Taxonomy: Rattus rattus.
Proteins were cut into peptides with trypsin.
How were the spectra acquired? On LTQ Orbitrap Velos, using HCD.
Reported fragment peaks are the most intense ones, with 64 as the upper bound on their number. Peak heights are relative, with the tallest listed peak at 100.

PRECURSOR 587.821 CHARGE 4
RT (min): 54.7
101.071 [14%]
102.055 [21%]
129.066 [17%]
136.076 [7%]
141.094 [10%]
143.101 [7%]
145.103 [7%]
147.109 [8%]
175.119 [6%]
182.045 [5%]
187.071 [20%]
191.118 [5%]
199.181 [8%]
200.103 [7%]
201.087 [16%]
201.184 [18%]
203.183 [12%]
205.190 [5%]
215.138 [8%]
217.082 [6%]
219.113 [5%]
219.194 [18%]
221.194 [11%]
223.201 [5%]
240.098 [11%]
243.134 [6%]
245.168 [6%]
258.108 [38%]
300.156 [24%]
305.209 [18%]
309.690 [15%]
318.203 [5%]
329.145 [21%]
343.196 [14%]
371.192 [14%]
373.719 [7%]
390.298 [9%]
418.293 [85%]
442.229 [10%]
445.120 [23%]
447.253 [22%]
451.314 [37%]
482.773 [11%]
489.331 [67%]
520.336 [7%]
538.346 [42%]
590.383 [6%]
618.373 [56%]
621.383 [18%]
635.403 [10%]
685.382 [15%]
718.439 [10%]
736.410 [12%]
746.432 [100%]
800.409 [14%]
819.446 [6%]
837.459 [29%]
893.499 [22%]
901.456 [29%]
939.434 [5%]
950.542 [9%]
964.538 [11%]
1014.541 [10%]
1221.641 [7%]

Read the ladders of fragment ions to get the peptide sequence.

The precursor, m/z 587.821 with charge state 4+, has neutral mass 2347.255 Da.

y series read C-terminus first; origin at water plus a proton (19.018):
y1 451.314: +432.296 = K(+304.21)
y2 538.346: +87.032 = S
y3 685.382: +147.036 = M(+15.99)
y4 800.409: +115.027 = D
y5 901.456: +101.047 = T
y6 1014.541: +113.085 = L/I
Last y ion to whole peptide (MH+): 1333.72 = residues not identified by this step

The b-ion series, read from the N-terminus, with a start of 1.007 (one proton):
b1 418.293: +417.286 = L/I with the terminal +304.21
b2 489.331: +71.038 = A
b3 618.373: +129.042 = E
b4 746.432: +128.059 = Q
b5 893.499: +147.067 = F
b6 964.538: +71.039 = A
b? 1221.641: +257.103 = possibly A + W, or C(+57.02) + P, or E + Q

From b 1221.641, y 1014.541 and the neutral mass: 113.09 = L/I

That gives (itraq8)-LAEQFA[gap 257.103]LLTDM(ox)SK(itraq8); these steps do not settle the rest. Read L as L or I.

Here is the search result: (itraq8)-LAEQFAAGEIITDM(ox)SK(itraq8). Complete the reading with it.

The gap of 257.103 is AGE, calculated 257.101.
The peptide's calculated mass is 2347.255 Da.

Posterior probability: 99%
What each peak is: 451.314 (y1), 538.346 (y2), 685.382 (y3), 343.196 (y3++), 800.409 (y4), 901.456 (y5), 1014.541 (y6), 418.293 (b1), 489.331 (b2), 618.373 (b3), 746.432 (b4), 893.499 (b5), 964.538 (b6), 1221.641 (b9), 520.336 (y2-H2O), 621.383 (y3-CH4SO), 736.410 (y4-CH4SO), 837.459 (y5-CH4SO), 442.229 (y5-H2O++), 950.542 (y6-CH4SO), 390.298 (a1), 590.383 (a3), 718.439 (a4), 129.066 (internal-AG), 187.071 (internal-GE), 191.118 (internal-FA-CO), 200.103 (internal-AAG), 201.087 (internal-AE), 215.138 (internal-IT), 217.082 (internal-TD), 219.113 (internal-FA), 240.098 (internal-EQ-H2O), 243.134 (internal-EI), 258.108 (internal-EQ), 300.156 (internal-GEI), 329.145 (internal-AEQ), 371.192 (internal-AGEI), 101.071 (imm Q), 102.055 (imm E), 305.209 (cleaved tag)